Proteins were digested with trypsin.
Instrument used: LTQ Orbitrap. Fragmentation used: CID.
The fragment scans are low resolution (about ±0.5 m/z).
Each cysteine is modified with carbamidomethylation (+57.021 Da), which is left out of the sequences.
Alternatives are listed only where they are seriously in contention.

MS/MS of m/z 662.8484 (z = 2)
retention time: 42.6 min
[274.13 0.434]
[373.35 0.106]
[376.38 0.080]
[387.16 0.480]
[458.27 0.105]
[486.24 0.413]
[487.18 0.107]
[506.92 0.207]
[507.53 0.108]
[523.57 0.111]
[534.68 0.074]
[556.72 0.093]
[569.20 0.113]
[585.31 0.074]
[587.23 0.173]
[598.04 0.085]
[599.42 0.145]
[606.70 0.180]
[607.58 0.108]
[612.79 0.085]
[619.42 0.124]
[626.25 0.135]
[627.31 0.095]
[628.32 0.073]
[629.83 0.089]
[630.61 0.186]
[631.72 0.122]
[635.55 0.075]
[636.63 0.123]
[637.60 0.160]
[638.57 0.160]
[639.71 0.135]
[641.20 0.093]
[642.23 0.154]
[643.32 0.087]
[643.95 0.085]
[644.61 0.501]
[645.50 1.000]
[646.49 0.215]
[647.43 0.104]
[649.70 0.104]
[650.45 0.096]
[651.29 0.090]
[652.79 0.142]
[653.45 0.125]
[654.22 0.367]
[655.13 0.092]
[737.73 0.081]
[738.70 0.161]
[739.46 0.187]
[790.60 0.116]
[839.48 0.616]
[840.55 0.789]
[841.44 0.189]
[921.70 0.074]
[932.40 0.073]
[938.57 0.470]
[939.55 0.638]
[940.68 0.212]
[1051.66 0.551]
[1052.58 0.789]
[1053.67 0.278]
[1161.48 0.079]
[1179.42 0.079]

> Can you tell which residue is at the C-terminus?
Residue: lysine (K).

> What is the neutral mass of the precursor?
(m/z − 1.00728) × 2 = 1323.682 Da.

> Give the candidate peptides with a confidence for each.
ICLVTTNFQTK, confident

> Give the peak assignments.
274.13 -> b2 | 376.38 -> y3 | 387.16 -> b3 | 458.27 -> a4 | 486.24 -> b4 | 487.18 -> b4 M+1 | 523.57 -> y4 | 587.23 -> b5 | 619.42 -> y5-H2O | 637.60 -> y5 | 654.22 -> p-H2O^2+ | 839.48 -> y7 | 932.40 -> b8-NH3 | 938.57 -> y8 | 1051.66 -> y9 | 1161.48 -> b10-NH3

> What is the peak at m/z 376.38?
The ion at m/z 376.38 is y3, corresponding to the last 3 residues (QTK), charge 1+.

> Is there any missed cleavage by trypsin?
Count: 0.